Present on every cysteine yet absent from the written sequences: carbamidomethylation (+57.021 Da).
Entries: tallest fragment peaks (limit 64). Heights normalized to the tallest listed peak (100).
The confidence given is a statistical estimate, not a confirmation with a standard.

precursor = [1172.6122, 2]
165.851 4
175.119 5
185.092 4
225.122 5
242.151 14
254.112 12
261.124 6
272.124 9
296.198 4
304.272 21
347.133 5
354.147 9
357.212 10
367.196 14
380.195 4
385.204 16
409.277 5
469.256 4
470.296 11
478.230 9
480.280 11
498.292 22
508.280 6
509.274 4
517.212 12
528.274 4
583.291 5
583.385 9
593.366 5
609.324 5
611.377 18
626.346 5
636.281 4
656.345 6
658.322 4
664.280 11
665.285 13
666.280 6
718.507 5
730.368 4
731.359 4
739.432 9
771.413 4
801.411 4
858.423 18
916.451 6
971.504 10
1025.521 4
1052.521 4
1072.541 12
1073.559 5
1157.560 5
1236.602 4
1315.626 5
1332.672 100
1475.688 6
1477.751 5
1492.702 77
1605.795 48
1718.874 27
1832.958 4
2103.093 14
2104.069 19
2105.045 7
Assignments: 175.119: y1, 185.092: int(PS), 225.122: b2-NH3, 242.151: b2, 254.112: int(PSS-H2O), 261.124: int(PY), 272.124: int(PSS), 469.256: y3, 498.292: int(PSSLL), 583.291: y4, 609.324: b6-NH3, 611.377: int(PSSLLL), 626.346: b6, 658.322: y11-NH3++, 730.368: y5, 739.432: b7, 801.411: y6, 858.423: y7, 971.504: y8, 1072.541: y9, 1315.626: y11-NH3, 1332.672: y11, 1475.688: y12-NH3, 1492.702: y12, 1605.795: y13, 1718.874: y14, 2103.093: y18
Potential peptides:
* LQPSSLLLCPYTLGAFNFFR, very high
Formula: C111H166N26O28S; Matched intensity: 62%; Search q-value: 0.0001; Protein match: Exportin-5 C-terminal domain-containing protein (TGGT1_288460, S7UPH0); Protein's organism: Toxoplasma gondii; Residues whose order the peaks leave open: L1-Q2, P3-L6, P10-Y11

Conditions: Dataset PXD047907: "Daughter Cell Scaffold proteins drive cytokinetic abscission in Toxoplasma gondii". Source organism: Toxoplasma gondii GT1. Experimental condition: material: tachyzoites. The protease used was trypsin. Which instrument? Q Exactive.